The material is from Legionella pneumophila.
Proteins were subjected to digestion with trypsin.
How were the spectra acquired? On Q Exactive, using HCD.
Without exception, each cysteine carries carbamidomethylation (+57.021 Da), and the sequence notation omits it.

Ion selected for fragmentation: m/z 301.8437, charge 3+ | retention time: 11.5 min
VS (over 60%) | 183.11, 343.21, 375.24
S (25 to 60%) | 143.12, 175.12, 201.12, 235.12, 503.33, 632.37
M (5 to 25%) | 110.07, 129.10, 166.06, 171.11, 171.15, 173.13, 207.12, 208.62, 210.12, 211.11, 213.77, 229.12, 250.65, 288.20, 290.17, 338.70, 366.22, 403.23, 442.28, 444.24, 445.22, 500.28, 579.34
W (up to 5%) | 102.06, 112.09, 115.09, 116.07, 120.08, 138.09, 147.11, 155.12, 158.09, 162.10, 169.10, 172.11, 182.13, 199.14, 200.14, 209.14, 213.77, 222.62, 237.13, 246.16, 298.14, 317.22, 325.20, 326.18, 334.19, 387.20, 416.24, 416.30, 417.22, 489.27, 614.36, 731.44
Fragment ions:
y3: 343.21
y1: 175.12
y4: 442.28
b4-H2O: 444.24
b2-NH3: 211.11
y5: 579.34
immonium H: 110.07
b2-H2O: 210.12
y6^2: 338.70
y5^2: 290.17
b4-NH3: 445.22
b4-H2O^2: 222.62
y2: 246.16
y3-NH3: 326.18
VPH internal: 334.19
y1-NH3: 158.09
y3^2: 172.11
a2: 200.14
y3-H2O: 325.20
immonium R-NH3: 112.09
Sequence: QVPHVPAR (very strong)
PTMs: none | Formula: C40H66N14O10 | Backbone bonds with an ion: 6 of 7 | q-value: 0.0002 | Stretches of unproven order: Q1-V2